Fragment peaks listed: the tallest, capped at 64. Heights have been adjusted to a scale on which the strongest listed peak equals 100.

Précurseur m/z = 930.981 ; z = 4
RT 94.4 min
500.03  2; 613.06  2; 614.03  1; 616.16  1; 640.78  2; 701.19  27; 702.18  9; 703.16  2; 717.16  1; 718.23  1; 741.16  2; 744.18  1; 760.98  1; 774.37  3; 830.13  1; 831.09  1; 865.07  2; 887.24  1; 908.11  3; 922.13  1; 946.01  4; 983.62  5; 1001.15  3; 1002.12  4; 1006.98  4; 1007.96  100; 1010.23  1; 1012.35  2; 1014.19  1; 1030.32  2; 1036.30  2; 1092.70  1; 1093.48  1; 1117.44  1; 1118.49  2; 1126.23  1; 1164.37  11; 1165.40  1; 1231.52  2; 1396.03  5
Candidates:
  [TMT6plex]-ELNDIRFEFTPGRDTAEGVSQELISAGLVDGR (strong, 90%)
Theoretical neutral mass: 3719.8958 Da | Share of listed intensity explained: 73% | Backbone bonds with an ion: 4 of 31 | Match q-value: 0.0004 | Residues whose order the peaks leave open: E1-D4, I5-E22, A26-R32
Ion assignments:
500.03  2 n/a; 613.06  2 n/a; 614.03  1 n/a; 616.16  1 n/a; 640.78  2 n/a; 701.19  27 b4; 702.18  9 b4 M+1; 703.16  2 n/a; 717.16  1 n/a; 718.23  1 n/a; 741.16  2 n/a; 744.18  1 n/a; 760.98  1 n/a; 774.37  3 y8; 830.13  1 n/a; 831.09  1 n/a; 865.07  2 n/a; 887.24  1 n/a; 908.11  3 b22(3+); 922.13  1 n/a; 946.01  4 n/a; 983.62  5 y10-NH3; 1001.15  3 n/a; 1002.12  4 n/a; 1006.98  4 n/a; 1007.96  100 y28(3+); 1010.23  1 n/a; 1012.35  2 b25(3+); 1014.19  1 n/a; 1030.32  2 n/a; 1036.30  2 n/a; 1092.70  1 n/a; 1093.48  1 n/a; 1117.44  1 n/a; 1118.49  2 n/a; 1126.23  1 n/a; 1164.37  11 y23(2+) or b30(3+); 1165.40  1 n/a; 1231.52  2 n/a; 1396.03  5 n/a

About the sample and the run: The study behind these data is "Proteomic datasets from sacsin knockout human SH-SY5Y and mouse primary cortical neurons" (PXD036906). Species: Mus musculus. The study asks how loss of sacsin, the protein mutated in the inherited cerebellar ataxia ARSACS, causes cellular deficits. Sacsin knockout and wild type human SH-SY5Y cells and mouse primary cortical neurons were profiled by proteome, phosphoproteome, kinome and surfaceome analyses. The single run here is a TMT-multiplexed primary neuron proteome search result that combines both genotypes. The sample was digested using trypsin. Fragmentation | CID. Expect fragment mass errors of up to 0.5 m/z.